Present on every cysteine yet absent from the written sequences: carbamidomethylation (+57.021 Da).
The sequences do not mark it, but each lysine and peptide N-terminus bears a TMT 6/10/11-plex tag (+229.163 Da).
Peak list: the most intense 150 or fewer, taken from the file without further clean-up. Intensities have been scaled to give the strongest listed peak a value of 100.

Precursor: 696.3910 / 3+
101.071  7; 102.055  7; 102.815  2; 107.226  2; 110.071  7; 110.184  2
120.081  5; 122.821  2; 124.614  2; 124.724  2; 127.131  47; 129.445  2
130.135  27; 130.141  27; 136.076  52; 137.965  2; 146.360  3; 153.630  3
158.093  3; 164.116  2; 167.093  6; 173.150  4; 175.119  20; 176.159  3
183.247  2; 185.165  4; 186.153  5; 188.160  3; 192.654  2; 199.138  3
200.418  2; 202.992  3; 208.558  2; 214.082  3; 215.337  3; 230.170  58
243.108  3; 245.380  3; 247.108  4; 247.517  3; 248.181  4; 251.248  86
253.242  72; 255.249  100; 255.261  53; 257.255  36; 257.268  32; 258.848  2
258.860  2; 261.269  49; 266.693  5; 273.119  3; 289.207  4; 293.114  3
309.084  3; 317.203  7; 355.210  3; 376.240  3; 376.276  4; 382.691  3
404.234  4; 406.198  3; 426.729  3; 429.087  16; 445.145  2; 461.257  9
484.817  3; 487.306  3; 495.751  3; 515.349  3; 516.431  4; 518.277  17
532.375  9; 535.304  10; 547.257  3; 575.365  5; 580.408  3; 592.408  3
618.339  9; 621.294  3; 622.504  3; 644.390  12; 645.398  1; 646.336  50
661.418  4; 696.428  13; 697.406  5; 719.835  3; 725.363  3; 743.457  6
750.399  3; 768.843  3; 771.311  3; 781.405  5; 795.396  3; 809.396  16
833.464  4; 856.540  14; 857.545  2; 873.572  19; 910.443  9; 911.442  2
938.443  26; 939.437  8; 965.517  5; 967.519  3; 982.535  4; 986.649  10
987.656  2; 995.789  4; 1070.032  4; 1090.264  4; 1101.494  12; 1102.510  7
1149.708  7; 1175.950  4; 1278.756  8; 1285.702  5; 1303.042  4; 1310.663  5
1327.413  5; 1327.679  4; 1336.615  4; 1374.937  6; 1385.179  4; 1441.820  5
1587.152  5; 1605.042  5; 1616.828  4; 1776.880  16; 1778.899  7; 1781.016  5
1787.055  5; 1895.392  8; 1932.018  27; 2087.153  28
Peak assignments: y1 at 175.119; y2 at 532.375; y2(2+) at 266.693; y3 at 661.418; y5 at 873.572; y6 at 986.649; y7 at 1149.708; y7(2+) at 575.365; y8 at 1278.756; y9 at 1441.820; b1 at 317.203; b2 at 404.234; b3 at 461.257; b4 at 518.277; b5 at 646.336; b6 at 809.396; b7 at 938.443; b8 at 1101.494; b10 at 1327.679; y1-NH3 at 158.093; y2-NH3 at 515.349; y3-NH3 at 644.390; y4-NH3 at 743.457; y5-NH3 at 856.540; y12-H2O(2+) at 833.464; b10-NH3 at 1310.663; a1 at 289.207; a2 at 376.240; a5 at 618.339; a6 at 781.405; a7 at 910.443; p at 2087.153; internal GGQ at 243.108; internal EYI at 406.198; imm(Q) at 101.071; imm(E) at 102.055; imm(Y) at 136.076; intact tag at 230.170; reporter at 127.131; reporter at 130.135; reporter at 130.141; y3-NH3 M+1 at 645.398; y5-NH3 M+1 at 857.545; a7 M+1 at 911.442; y6 M+1 at 987.656
Putative IDs: {"SSGGQYEYILVEKR": "99%"}
Calculated monoisotopic mass: 2086.1464 Da
Mass error: +2.3 ppm
Matched intensity: 42%
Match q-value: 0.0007
From protein: Enoyl-CoA hydratase, mitochondrial (A0A3Q2FGB0)
Measured neutral mass: 2086.151 Da

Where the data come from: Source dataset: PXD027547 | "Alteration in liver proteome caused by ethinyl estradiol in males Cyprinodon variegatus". The sample derives from Cyprinodon variegatus. Conditions of this sample: run type: fraction series; material: liver; sex: male; TMT mix: 5 ethinyl estradiol 100 ng/L pools and 5 solvent control (DMSO) pools; time: 7 days exposure. The protein sample was treated with trypsin for digestion. What were the spectra measured on? LTQ Orbitrap Elite.